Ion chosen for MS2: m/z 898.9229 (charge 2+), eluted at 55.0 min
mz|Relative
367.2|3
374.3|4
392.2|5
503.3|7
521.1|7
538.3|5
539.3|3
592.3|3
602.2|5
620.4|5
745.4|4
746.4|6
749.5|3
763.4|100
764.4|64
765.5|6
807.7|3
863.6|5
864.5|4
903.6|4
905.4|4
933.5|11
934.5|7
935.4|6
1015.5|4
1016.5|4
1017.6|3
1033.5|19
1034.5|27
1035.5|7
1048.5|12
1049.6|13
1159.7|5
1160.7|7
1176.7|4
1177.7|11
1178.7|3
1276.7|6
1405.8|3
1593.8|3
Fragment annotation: 367.2 y3 +YGK | 538.3 y5 +GN | 763.4 y8 +PGA | 933.5 y10 +GL | 1048.5 y11 +D | 1177.7 y12 +Q(+0.98) | 1276.7 y13 +V | 1405.8 y14 +E | 392.2 b3 +EYV | 620.4 b5 +EV | 749.5 b6 +Q(+0.98) | 1034.5 b9 +DGL | 1593.8 b15 | 745.4 y8-H2O | 746.4 y8-NH3 | 374.3 b3-H2O | 503.3 b4-H2O | 602.2 b5-H2O | 1016.5 b9-H2O | 764.4 y8 isotope | 934.5 y10 isotope | 1035.5 b9 isotope | 1178.7 y12 isotope
Putative peptide: EYVEVQ(+0.98)DGLPGAGNYGK (90%); alternatively EYVEVQDGLPGAGN(+0.98)YGK (5%)
Mass error: +2.7 ppm; Matched intensity: 75%; Bonds covered: 9 of 16; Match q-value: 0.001; Neutral mass: 1795.831 Da

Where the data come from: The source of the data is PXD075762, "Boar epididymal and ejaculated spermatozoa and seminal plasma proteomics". Organism of origin: Sus scrofa domesticus. Recorded for this sample: strain: Pietrain; material: ejaculated spermatozoa; health: mature fertile; fraction: gel band 18; extract: SDS extraction, SDS-PAGE in-gel tryptic digest. Proteins were subjected to digestion with trypsin. The fragmentation method was CID, and the measurements were made on LTQ Orbitrap Velos. Fragments were measured at unit resolution, so match them within 0.5 m/z.